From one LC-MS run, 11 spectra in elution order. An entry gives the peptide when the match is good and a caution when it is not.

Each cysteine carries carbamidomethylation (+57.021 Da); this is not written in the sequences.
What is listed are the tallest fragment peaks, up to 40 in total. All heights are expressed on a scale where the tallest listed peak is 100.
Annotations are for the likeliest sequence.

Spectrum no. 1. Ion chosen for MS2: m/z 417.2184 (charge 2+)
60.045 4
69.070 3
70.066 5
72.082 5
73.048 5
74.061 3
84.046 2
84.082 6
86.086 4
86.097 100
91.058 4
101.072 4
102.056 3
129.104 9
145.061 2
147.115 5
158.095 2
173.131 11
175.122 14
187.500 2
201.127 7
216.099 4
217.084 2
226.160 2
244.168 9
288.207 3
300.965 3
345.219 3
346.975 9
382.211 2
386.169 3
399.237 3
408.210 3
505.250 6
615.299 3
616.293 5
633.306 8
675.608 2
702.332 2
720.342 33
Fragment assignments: 60.045 = immonium S | 70.066 = immonium P | 74.061 = immonium T | 84.046 = immonium Q-NH3 | 84.082 = immonium K-NH3 | 86.097 = immonium L/I | 101.072 = immonium Q | 129.104 = y1-H2O | 147.115 = y1 | 173.131 = a2 | 201.127 = b2 | 216.099 = int(SQ) | 226.160 = y2-H2O | 244.168 = y2 | 345.219 = y3 | 408.210 = precursor-H2O 2+ | 505.250 = y4 | 615.299 = y5-H2O | 616.293 = y5-NH3 | 633.306 = y5 | 702.332 = y6-H2O | 720.342 = y6
Sequence: ISQCTPK, 99%
Molecular formula: C34H60N10O12S
Specificity: one end was not made by the enzyme

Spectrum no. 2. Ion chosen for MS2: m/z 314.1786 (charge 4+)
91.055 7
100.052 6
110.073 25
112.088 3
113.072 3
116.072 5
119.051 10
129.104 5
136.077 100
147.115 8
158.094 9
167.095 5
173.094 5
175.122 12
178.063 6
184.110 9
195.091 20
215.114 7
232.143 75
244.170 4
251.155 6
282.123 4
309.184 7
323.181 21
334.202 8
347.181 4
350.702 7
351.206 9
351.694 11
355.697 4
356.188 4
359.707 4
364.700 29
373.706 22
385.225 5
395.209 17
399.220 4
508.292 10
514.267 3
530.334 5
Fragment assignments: 110.073 = immonium H | 112.088 = immonium R-NH3 | 136.077 = immonium Y | 158.094 = y1-NH3 | 167.095 = a2 | 175.122 = y1 | 195.091 = b2 | 215.114 = y2-NH3 | 232.143 = y2 | 251.155 = int(LH) | 282.123 = b3 | 323.181 = b6 2+ | 364.700 = b7-H2O 2+ | 373.706 = b7 2+ | 395.209 = b4 | 508.292 = b5
Sequence: GHSLLHTLYGR, 99%
Molecular formula: C56H88N18O15
Specificity: one end was not made by the enzyme

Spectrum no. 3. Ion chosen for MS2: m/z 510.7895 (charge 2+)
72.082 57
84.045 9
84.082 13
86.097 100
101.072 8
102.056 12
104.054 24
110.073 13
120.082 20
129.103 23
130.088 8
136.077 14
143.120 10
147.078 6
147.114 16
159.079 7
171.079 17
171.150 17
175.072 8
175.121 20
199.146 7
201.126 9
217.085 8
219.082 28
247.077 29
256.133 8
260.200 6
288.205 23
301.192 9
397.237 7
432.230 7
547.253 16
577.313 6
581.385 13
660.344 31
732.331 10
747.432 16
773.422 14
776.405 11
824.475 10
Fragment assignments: 72.082 = immonium V | 84.082 = immonium K-NH3 | 86.097 = immonium L/I | 129.103 = y1-H2O | 130.088 = y1-NH3 | 147.078 = a2 | 147.114 = y1 | 175.072 = b2 | 256.133 = b3-H2O | 260.200 = y2 | 747.432 = y7
Sequence: SSVSAITDIK, 70%

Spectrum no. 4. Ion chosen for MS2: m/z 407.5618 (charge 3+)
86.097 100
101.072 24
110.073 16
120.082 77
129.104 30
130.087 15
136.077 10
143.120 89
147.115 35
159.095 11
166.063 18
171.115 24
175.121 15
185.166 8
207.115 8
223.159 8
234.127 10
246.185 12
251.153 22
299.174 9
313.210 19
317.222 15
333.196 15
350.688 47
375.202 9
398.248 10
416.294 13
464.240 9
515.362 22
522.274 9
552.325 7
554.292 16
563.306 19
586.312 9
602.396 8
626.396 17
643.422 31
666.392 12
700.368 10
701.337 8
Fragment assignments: 86.097 = immonium L/I | 120.082 = immonium F | 175.121 = y1 | 375.202 = y3 | 522.274 = y4 | 552.325 = b5 | 554.292 = y9 2+
Sequence: LNRPAFFAER, 80%

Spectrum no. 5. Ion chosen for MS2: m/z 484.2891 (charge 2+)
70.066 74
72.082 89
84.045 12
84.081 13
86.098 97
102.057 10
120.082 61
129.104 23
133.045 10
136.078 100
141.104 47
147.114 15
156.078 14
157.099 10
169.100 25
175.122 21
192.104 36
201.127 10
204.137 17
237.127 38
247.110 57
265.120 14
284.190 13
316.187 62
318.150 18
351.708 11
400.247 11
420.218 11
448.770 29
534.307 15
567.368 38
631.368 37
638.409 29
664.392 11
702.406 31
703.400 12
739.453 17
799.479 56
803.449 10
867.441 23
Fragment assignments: 70.066 = immonium P | 84.045 = immonium E-H2O | 86.098 = immonium L/I | 102.057 = immonium E | 141.104 = a2 | 169.100 = b2 | 175.122 = y1 | 400.247 = y7 2+ | 448.770 = y8 2+ | 799.479 = y7
Sequence: APTPLLAER, 65%

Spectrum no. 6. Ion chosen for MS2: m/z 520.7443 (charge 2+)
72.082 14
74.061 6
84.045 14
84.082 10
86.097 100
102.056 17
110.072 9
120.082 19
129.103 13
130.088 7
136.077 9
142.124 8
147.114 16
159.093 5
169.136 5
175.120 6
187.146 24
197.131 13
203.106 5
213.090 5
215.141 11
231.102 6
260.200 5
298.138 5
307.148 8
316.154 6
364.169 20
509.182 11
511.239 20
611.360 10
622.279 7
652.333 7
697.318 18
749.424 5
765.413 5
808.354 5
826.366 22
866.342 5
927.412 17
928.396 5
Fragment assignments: 84.045 = immonium Q-NH3 | 86.097 = immonium L/I | 120.082 = immonium F | 175.120 = y1 | 652.333 = y5 | 765.413 = y6 | 866.342 = b7
Sequence: DCLAFQMR, 35%

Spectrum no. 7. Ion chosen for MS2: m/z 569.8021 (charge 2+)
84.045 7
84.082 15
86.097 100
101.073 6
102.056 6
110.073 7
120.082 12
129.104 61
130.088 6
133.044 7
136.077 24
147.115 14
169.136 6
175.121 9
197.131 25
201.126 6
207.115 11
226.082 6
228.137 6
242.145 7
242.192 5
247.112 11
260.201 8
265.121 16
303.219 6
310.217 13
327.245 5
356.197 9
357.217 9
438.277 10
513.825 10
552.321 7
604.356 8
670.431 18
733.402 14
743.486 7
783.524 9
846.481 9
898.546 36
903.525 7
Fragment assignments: 84.045 = immonium E-H2O | 84.082 = immonium K-NH3 | 86.097 = immonium L/I | 102.056 = a1 | 129.104 = y1-H2O | 130.088 = y1-NH3 | 136.077 = immonium Y | 147.115 = y1 | 260.201 = y2 | 265.121 = a2 | 604.356 = y5 | 733.402 = y6 | 846.481 = y7
Sequence: EYLENMVIK, 90%
Molecular formula: C51H83N11O16S
Specificity: one end was not made by the enzyme

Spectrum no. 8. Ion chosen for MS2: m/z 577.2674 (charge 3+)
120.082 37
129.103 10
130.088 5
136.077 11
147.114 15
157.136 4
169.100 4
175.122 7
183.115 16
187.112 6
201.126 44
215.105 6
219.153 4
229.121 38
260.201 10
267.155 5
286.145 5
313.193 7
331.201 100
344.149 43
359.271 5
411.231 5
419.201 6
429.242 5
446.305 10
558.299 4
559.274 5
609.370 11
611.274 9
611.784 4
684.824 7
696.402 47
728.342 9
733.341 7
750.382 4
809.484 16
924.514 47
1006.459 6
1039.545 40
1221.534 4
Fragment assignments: 120.082 = immonium F | 136.077 = immonium Y | 175.122 = y1 | 187.112 = a2 | 215.105 = b2 | 611.274 = y9 2+ | 684.824 = y10 2+ | 733.341 = y5 | 1006.459 = y7 | 1221.534 = y9
Sequence: VDFFSQCLHEEYR, 50%

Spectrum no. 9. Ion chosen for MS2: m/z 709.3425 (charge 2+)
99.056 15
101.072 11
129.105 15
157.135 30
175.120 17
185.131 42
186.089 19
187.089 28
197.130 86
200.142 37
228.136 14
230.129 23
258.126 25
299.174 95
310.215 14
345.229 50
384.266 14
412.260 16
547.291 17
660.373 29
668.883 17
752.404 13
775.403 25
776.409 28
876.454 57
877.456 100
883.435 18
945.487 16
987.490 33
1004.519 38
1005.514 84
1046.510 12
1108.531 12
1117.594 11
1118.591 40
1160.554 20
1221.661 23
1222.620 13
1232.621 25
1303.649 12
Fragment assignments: 129.105 = y1-H2O | 230.129 = a2 | 258.126 = b2 | 752.404 = y6 | 1046.510 = y8 | 1160.554 = y9
Sequence: AWNYMLNNYTK, 90%
Molecular formula: C65H92N16O18S
Specificity: one end was not made by the enzyme

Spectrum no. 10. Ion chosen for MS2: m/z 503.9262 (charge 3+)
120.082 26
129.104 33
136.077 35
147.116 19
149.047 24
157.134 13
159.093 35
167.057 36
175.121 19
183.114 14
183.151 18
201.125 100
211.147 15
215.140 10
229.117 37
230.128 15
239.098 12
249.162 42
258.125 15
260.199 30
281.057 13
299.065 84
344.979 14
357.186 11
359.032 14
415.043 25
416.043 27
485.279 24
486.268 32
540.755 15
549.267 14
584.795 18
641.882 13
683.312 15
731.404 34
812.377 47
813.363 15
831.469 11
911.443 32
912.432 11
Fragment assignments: 159.093 = immonium W | 175.121 = y1 | 201.125 = a2 | 229.117 = b2 | 540.755 = y8-NH3 2+ | 549.267 = y8 2+ | 584.795 = y9 2+ | 812.377 = y6 | 911.443 = y7
Sequence: DLLAWVEENQHR, 99%
Molecular formula: C66H100N20O21
Specificity: one end was not made by the enzyme

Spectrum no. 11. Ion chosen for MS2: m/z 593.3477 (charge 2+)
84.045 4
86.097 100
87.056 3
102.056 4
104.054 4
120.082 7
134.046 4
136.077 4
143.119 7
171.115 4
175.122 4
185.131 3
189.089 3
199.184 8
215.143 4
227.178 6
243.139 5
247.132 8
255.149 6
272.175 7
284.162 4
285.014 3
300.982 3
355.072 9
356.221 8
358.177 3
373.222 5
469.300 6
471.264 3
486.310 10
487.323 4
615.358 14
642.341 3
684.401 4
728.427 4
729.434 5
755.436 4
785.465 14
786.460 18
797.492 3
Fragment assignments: 84.045 = immonium E-H2O | 86.097 = immonium L/I | 102.056 = immonium E | 134.046 = y1 | 185.131 = int(AL) | 199.184 = a2 | 227.178 = b2 | 247.132 = y2 | 356.221 = b3 | 469.300 = b4 | 797.492 = b8
Sequence: LIEIISGAAALD, 75%

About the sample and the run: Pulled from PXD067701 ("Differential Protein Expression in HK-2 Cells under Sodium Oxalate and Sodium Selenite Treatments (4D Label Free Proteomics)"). Material from Homo sapiens was analysed. The proteins had been digested by trypsin. Fragmentation: HCD; instrument: Q Exactive.